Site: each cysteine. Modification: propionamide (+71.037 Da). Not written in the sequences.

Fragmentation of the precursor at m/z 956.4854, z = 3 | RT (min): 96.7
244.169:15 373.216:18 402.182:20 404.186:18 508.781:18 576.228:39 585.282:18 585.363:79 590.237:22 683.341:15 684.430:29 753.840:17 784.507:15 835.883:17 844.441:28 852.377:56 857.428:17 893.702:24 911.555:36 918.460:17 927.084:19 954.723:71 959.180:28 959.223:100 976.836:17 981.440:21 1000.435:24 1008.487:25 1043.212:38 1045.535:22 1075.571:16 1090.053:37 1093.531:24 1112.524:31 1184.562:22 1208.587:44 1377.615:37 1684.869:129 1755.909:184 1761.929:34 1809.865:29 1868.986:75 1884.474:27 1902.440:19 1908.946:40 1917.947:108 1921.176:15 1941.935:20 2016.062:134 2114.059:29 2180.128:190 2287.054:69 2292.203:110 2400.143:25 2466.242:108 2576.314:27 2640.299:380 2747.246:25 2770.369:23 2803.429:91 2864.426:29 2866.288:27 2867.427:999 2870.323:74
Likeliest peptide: VQCCLYFIAPSGHGLKPLDIEFM[+15.9949]K (fairly confident, 90%)
PTMs: oxidation on M23; Calculated monoisotopic mass: 2866.4220 Da; Explained intensity: 57%; From protein: Septin-7 (SEPTIN7, Q16181); Organism: Homo sapiens
Peak labels:
244.169 15 none
373.216 18 none
402.182 20 b3+
404.186 18 none
508.781 18 none
576.228 39 b4+
585.282 18 none
585.363 79 none
590.237 22 none
683.341 15 y5+
684.430 29 none
753.840 17 none
784.507 15 none
835.883 17 none
844.441 28 none
852.377 56 b6+
857.428 17 none
893.702 24 none
911.555 36 none
918.460 17 none
927.084 19 none
954.723 71 none
959.180 28 none
959.223 100 none
976.836 17 none
981.440 21 b7-H2O+
1000.435 24 none
1008.487 25 none
1043.212 38 none
1045.535 22 none
1075.571 16 none
1090.053 37 y19++
1093.531 24 none
1112.524 31 b8+
1184.562 22 none
1208.587 44 none
1377.615 37 none
1684.869 129 y15+
1755.909 184 y16+
1761.929 34 none
1809.865 29 none
1868.986 75 y17+
1884.474 27 none
1902.440 19 none
1908.946 40 none
1917.947 108 none
1921.176 15 none
1941.935 20 none
2016.062 134 y18+
2114.059 29 none
2180.128 190 none
2287.054 69 none
2292.203 110 y20+
2400.143 25 none
2466.242 108 y21+
2576.314 27 y22-CH4SO+
2640.299 380 y22+
2747.246 25 none
2770.369 23 none
2803.429 91 none
2864.426 29 none
2866.288 27 none
2867.427 999 p+
2870.323 74 none

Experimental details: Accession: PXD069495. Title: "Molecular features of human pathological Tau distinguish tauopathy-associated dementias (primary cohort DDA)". This one is from Homo sapiens. Sample details: material: cerebral cortex; clinical group: chronic traumatic encephalopathy; extract: sarkosyl-insoluble fraction. Proteins were cut into peptides with trypsin. Tandem mass spectra were obtained on timsTOF Pro.